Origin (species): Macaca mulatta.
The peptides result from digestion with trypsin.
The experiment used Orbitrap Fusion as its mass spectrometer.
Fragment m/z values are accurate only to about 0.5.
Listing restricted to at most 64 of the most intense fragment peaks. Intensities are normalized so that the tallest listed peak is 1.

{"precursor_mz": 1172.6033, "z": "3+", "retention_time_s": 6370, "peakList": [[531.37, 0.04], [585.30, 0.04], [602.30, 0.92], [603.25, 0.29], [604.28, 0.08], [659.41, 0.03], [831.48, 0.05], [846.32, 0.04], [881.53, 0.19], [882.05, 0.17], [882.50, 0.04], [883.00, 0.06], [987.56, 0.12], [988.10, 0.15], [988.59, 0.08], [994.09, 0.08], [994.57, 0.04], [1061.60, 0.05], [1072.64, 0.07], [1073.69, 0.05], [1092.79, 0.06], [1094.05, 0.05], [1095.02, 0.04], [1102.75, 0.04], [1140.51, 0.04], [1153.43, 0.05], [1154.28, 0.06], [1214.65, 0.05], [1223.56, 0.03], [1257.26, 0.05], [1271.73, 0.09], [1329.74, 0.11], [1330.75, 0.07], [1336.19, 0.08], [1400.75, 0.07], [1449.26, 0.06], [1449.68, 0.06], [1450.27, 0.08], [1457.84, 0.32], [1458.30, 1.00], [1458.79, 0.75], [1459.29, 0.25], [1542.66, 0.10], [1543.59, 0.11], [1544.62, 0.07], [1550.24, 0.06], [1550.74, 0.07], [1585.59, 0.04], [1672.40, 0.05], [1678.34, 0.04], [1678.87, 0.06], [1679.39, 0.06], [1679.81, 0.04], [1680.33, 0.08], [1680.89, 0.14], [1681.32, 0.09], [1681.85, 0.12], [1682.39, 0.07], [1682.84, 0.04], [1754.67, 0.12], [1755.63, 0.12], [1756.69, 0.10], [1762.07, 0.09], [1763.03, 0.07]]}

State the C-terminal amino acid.
R, arginine.

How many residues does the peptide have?
Number of residues: 24.

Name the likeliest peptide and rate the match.
[+304.2071]-IIQTALQQEK[+304.2071]PDFC[+57.0215]FLEEDPGIC[+57.0215]R
Certainty: near certain, 99%

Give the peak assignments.
531.37  b2
585.30  y5-NH3
602.30  y5
603.25  y5 isotope
659.41  b3
831.48  b5
846.32  y7
881.53  b10^2
987.56  b12^2
1072.64  b7
1073.69  b7 isotope
1094.05  y15^2
1214.65  b15^2
1329.74  b9
1330.75  b9 isotope
1457.84  b19^2
1542.66  y12
1543.59  y12 isotope
1550.24  y23^2
1754.67  y14
1755.63  y14 isotope
1762.07  b10
1763.03  b10 isotope

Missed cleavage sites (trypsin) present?
Zero.

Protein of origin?
Tissue factor pathway inhibitor (TFPI, Q28864), residues 112 to 135.

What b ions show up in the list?
b2, b3, b5, b7, b9, b10, b12, b15 and b19.

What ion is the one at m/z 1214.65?
m/z 1214.65, ion b15^2, the first 15 residues (IIQTALQQEKPDFCF), charge 2+.